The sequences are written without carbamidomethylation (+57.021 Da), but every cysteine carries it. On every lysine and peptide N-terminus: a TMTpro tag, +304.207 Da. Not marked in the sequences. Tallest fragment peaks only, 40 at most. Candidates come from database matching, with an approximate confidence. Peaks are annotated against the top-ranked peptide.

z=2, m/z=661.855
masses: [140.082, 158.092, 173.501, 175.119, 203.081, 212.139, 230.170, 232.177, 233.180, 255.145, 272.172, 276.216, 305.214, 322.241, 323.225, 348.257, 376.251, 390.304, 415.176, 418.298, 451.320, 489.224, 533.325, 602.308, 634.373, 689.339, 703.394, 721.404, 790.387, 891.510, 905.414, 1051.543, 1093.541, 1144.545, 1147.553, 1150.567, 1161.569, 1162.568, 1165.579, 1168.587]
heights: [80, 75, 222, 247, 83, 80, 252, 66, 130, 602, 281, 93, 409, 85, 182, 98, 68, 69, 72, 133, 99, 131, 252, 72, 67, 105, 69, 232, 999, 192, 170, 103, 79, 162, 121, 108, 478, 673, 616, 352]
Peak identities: 158.092 = y1-NH3, 175.119 = y1, 255.145 = y2-NH3, 272.172 = y2, 305.214 = whole tag, 390.304 = a1, 415.176 = y3-NH3, 418.298 = b1, 489.224 = y4, 533.325 = b2, 602.308 = y5, 634.373 = b3, 689.339 = y6, 703.394 = b4-H2O, 721.404 = b4, 790.387 = y7, 891.510 = b6, 905.414 = y8, 1051.543 = b7
Assignment: LDTSLGCPR (confidence 0.99)
PTMs: only the fixed ones | Chemical formula: C49[13C]7H96N14[15N]2O18S | Matched intensity: 51% | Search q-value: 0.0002 | Protein match: Methionine-R-sulfoxide reductase B2, mitochondrial (Msrb2, Q4FZX5) | Location: 125-133 | Stretches of unproven order: none

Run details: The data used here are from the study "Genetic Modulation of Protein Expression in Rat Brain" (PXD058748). Source organism: Rattus norvegicus. Conditions of this sample: material: whole brain. enzyme=trypsin. Fragmentation: HCD; instrument: Orbitrap Fusion.